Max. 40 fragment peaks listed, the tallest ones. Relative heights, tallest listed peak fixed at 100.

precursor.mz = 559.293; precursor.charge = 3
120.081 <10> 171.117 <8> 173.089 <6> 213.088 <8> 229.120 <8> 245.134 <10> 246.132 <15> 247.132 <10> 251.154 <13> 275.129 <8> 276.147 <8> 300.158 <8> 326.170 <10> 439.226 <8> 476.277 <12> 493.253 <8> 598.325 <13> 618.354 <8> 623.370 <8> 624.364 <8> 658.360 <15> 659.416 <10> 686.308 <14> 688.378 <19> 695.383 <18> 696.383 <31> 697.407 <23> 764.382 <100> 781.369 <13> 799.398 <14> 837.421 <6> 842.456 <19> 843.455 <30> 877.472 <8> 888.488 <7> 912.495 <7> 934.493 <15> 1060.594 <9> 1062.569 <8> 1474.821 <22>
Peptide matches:
- MVDSPVGLIPDIYEK: highly likely
PTMs: none
Chemical formula: C76H122N16O24S
Explained intensity: 28%
Backbone bonds with an ion: 4 of 14
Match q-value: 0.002
Observed mass: 1674.857 Da
Order not shown by the fragments: M1-G7, P10-I12, Y13-K15
Ions assigned:
326.170,int(IPD)
439.226,y3
686.308,b7
764.382,y6
799.398,b8
877.472,y7
912.495,b9

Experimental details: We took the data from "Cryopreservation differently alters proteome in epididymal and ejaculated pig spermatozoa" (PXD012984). The sample material stems from Sus scrofa domesticus. Sample details: material: spermatozoa. enzyme=trypsin. The mass spectrometer used for acquisition was TripleTOF 5600.